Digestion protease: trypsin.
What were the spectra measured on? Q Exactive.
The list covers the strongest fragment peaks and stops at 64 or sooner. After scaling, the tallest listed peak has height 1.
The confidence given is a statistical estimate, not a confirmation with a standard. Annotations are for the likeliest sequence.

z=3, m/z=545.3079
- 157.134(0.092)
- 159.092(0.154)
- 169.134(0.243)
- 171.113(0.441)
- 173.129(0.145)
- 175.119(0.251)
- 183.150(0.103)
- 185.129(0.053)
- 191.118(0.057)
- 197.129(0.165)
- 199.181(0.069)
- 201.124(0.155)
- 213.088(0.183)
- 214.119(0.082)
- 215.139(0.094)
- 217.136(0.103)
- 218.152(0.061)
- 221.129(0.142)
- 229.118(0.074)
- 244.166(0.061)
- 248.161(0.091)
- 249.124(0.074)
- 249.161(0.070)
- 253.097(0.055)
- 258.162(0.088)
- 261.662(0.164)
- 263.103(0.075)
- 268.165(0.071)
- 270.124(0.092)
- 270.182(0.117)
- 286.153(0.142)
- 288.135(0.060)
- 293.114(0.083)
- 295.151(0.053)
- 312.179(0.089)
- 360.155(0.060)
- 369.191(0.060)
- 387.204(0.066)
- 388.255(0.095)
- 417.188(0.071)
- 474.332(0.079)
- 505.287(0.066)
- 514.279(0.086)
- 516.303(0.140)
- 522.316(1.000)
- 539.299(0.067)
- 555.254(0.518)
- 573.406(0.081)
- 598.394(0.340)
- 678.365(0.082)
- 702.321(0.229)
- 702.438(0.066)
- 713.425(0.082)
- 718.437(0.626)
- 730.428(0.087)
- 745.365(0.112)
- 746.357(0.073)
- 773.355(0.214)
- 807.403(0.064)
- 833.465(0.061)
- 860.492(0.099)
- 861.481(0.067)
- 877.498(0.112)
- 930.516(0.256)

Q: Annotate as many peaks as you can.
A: 175.119 y1+, 312.179 y2+, 522.316 y4+, 261.662 y4++, 718.437 y6+, 833.465 y7+, 930.516 y8+, 539.299 y9++, 171.113 b2+, 270.182 b3+, 295.151 y2-NH3+, 505.287 y4-NH3+, 360.155 int FPD, 369.191 int VWT-H2O, 387.204 int VWT, 159.092 immonium W

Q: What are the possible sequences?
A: AVVWTFPDPVPLHR (confidence 0.99)
Likely also present: REPGDFAFDPLGLAK (3+, m/z 544.96): 218.152 y2+, 286.153 b2+, 388.255 y4+, 555.254 b5+, 598.394 y6+, 702.321 b6+, 713.425 y7+, 773.355 b7+, 860.492 y8+